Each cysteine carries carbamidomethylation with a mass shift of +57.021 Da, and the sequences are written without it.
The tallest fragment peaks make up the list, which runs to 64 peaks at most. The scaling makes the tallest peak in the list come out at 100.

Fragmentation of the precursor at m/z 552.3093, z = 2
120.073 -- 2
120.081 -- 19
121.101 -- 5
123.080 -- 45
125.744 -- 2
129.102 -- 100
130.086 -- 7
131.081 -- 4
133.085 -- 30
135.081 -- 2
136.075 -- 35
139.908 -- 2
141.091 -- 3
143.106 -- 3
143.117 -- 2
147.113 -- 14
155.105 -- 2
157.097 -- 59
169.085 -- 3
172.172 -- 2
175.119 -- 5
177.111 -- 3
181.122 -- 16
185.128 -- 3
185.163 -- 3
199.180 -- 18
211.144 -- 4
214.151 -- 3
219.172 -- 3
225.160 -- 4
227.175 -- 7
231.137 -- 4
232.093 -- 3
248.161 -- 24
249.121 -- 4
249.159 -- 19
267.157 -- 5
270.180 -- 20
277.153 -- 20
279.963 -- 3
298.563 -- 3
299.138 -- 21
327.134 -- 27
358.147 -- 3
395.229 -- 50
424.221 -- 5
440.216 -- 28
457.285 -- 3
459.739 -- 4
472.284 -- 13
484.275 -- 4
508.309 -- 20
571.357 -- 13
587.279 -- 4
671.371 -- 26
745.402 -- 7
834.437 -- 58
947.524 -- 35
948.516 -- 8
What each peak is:
| m/z | ion |
|---|---|
| 147.113 | y1+ |
| 248.161 | y2+ |
| 395.229 | y3+ |
| 508.309 | y4+ |
| 671.371 | y5+ |
| 834.437 | y6+ |
| 947.524 | y7+ |
| 157.097 | b1+ |
| 270.180 | b2+ |
| 130.086 | y1-NH3+ |
| 231.137 | y2-NH3+ |
| 129.102 | a1+ |
| 249.121 | int. FT |
| 249.159 | int. LY-CO |
| 277.153 | int. LY |
| 299.138 | int. YY-CO |
| 327.134 | int. YY |
| 424.221 | int. YIF |
| 440.216 | int. LYY |
| 120.081 | imm. F |
| 136.075 | imm. Y |
Leading candidate: (carb)-ILYYIFTK
Match confidence: 0.99
Elemental formula: C56H82N10O13
Error: -2.0 ppm
Explained intensity: 70%
Backbone bonds with an ion: 7 of 7
Protein's organism: Homo sapiens

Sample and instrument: The sample was sourced from Homo sapiens. Experimental condition: run type: fraction series; strain: HEK293; material: cells; dose: 1 mg peptide; fraction: 04. enzyme=trypsin. The method of fragmentation was HCD.